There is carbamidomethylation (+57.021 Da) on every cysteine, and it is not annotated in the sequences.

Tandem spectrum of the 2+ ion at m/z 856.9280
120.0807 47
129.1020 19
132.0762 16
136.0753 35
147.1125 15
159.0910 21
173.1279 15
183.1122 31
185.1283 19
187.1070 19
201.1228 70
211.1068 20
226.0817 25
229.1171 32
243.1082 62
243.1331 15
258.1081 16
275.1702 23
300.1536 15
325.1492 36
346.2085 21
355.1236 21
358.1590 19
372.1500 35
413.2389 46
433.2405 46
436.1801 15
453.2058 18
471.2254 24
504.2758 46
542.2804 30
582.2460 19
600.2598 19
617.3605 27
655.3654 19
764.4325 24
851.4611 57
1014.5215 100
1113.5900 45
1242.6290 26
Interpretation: EVNQEVYSFLASAGAK
Posterior probability: 0.99
Alternative assignments: nothing close
Molecular formula: C76H117N19O26 | Error: -0.2 ppm | Cleavages seen: 12 of 15 | Measured neutral mass: 1711.841 Da
Peak labels: y10+ = 1014.5215 | a2+ = 201.1228 | internal NQ = 243.1082 | y9+ = 851.4611 | F immonium = 120.0807 | y5+ = 433.2405 | y6+ = 504.2758 | y11+ = 1113.5900 | b3-H2O+ = 325.1492 | Y immonium = 136.0753 | internal NQE = 372.1500 | b2+ = 229.1171 | y7+ = 617.3605 | y12+ = 1242.6290 | y8+ = 764.4325 | y3+ = 275.1702 | y4+ = 346.2085 | b2-H2O+ = 211.1068 | internal LA = 185.1283 | b5-H2O+ = 582.2460 | b5+ = 600.2598 | y1-H2O+ = 129.1020 | b4-H2O+ = 453.2058 | internal QE = 258.1081 | y1+ = 147.1125

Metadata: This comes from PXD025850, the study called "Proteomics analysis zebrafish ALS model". The biological source of the sample is Danio rerio. The sample: material: whole larvae; time: 6 days post fertilization. Protease used: trypsin. Which instrument? Q Exactive.